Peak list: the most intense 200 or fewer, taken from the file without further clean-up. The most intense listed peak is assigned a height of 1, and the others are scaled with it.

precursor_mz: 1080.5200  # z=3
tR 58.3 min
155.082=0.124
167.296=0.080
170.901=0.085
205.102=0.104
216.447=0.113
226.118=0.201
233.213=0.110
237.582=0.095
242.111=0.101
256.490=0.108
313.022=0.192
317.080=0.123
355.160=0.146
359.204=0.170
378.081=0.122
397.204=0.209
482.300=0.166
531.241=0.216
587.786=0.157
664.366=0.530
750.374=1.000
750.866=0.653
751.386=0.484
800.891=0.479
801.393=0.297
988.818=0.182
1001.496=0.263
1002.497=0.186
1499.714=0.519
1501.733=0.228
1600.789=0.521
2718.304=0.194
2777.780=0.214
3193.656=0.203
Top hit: DQSEDEALELEGPLITPGSGSIYSSPGLYSK, 60%
Precursor neutral mass: 3238.538 Da
Assignments: 155.082 -> int(GP) | 242.111 -> int(PGS) | 397.204 -> y3 | 664.366 -> y6 | 750.374 -> y15^2+ | 751.386 -> y7 | 800.891 -> y16^2+ | 801.393 -> y16^2+ M+1 | 1001.496 -> y9 | 1002.497 -> y9 M+1 | 1499.714 -> y15 | 1600.789 -> y16

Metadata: The sample was taken from Homo sapiens. Fragmentation by HCD.